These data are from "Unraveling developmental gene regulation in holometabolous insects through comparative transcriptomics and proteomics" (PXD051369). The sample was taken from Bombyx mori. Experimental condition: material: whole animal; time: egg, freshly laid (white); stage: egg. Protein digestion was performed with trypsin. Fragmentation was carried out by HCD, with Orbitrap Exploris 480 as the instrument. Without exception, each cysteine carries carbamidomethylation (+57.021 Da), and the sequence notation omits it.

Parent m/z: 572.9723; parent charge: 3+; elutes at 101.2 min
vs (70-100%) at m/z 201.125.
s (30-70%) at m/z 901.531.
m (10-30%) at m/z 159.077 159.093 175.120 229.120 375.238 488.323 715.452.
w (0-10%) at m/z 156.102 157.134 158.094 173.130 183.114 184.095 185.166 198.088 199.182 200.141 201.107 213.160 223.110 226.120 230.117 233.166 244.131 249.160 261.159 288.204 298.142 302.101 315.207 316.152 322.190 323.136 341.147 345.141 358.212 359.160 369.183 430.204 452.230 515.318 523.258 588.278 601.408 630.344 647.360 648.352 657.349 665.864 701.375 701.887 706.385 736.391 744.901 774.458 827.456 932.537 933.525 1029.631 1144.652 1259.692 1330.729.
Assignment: DLSAADDKWNIISLR
Confidence in the match: almost certain, 99%
Alternative assignments: none
Modified residues: none
Chemical formula: C75H121N21O25
Calculated monoisotopic mass: 1715.8842 Da
Precursor error: +6.3 ppm
Share of listed intensity explained: 78%
Backbone bonds with an ion: 13 of 14
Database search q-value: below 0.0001
Protein match: UDP-glucose 4-epimerase (A0A8R2M494)
Location: 171-185
Protein's organism: Bombyx mori
Fragment assignments: y1 +R 175.120 | y2 +L 288.204 | y3 +S 375.238 | y4 +I 488.323 | y5 +I 601.408 | y6 +N 715.452 | y7 +W 901.531 | y8 +K 1029.631 | y8^2 515.318 | y9 +D 1144.652 | y10 +D 1259.692 | y10^2 630.344 | y11 +A 1330.729 | y11^2 665.864 | y13^2 +SA 744.901 | b2 +DL 229.120 | b3 +S 316.152 | y1-NH3 158.094 | y3-NH3 358.212 | y11-NH3^2 657.349 | y13-NH3^2 736.391 | b3-H2O 298.142 | b4-H2O 369.183 | a2 201.125 | internal SA 159.077 | internal SAA 230.117 | internal DK 244.131 | internal ADD 302.101 | internal SAAD 345.141 | internal DDK 359.160 | imm. W 159.093